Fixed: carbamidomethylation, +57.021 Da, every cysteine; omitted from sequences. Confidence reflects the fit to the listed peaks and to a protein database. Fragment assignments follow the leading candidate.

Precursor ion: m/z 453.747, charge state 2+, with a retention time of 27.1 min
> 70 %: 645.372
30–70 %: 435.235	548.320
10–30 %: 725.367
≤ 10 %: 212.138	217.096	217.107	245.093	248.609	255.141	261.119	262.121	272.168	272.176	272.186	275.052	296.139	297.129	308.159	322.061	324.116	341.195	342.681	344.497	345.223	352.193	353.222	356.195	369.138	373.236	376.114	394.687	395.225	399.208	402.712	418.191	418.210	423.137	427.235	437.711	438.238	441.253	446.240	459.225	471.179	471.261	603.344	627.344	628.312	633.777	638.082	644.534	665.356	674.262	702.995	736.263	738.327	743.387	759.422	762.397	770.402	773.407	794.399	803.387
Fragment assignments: 272.168: y_2, 435.235: y_3, 548.320: y_4, 645.372: y_5, 759.422: y_6, 262.121: b_2, 255.141: y_2-NH3, 418.210: y_3-NH3, 245.093: b_2-NH3, 471.261: int(PIYP)
Possible sequences:
1. FNPIYPR, probability 99%
Molecular formula: C44H63N11O10
Monoisotopic mass: 905.4759 Da
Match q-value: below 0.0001
Protein: Lipase/acylhydrolase domain protein (BruAb1_0083, Q57FT4)
Residues: 173-179
Taxon: Brucella abortus
Neutral mass: 905.479 Da
Order not fixed by the main ion series: P6-R7

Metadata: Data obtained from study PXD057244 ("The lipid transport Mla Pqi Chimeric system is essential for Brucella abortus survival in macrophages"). Derived from Brucella abortus. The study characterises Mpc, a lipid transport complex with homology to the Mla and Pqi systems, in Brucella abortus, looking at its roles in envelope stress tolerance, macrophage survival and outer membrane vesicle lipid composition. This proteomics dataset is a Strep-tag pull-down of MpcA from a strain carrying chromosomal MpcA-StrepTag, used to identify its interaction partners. Experimental condition: material: cell lysate; extract: Strep-tag affinity pull-down of MpcA (MagStrep XT beads). Proteins were proteolysed with trypsin. Instrument used: timsTOF Pro.